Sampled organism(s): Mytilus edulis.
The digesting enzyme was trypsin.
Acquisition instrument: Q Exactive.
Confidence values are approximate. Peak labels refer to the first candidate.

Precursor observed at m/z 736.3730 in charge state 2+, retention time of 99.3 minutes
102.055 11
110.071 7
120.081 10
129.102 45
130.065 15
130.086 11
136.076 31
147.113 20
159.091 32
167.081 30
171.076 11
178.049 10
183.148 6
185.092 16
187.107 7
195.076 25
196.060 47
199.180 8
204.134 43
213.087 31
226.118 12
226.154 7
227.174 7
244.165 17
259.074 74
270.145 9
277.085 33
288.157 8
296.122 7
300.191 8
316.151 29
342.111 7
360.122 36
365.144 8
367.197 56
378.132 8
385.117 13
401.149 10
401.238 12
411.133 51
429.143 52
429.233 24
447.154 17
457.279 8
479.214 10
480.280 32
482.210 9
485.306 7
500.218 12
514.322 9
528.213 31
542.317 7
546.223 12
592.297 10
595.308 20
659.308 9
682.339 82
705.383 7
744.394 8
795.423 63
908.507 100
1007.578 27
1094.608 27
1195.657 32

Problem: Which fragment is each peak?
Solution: a1 (102.055) | y1-H2O (129.102) | y1-NH3 (130.086) | Y immonium (136.076) | y1 (147.113) | y2-NH3 (187.107) | int LI-CO (199.180) | y2 (204.134) | b2-CH4SO (213.087) | int LI (227.174) | b2-H2O (259.074) | int TSV-H2O (270.145) | b2 (277.085) | int TSV (288.157) | int SVL (300.191) | int ISD (316.151) | b3-H2O (360.122) | y3 (367.197) | b3 (378.132) | int TSVL (401.238) | int LISD (429.233) | b4-H2O (447.154) | int SDLY (479.214) | y4 (480.280) | b5-H2O (546.223) | y5 (595.308) | b6-H2O (659.308) | y6 (682.339) | y7 (795.423) | y8 (908.507) | y9 (1007.578) | y10 (1094.608) | y11 (1195.657)

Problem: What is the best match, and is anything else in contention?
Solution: EM[+15.9949]TSVLISDLYGK
Probability correct: 99%

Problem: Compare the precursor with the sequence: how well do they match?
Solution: theoretical_mz=736.3711; error=+2.6 ppm.

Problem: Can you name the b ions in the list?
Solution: b2 and b3.

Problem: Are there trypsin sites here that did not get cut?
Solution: It has none.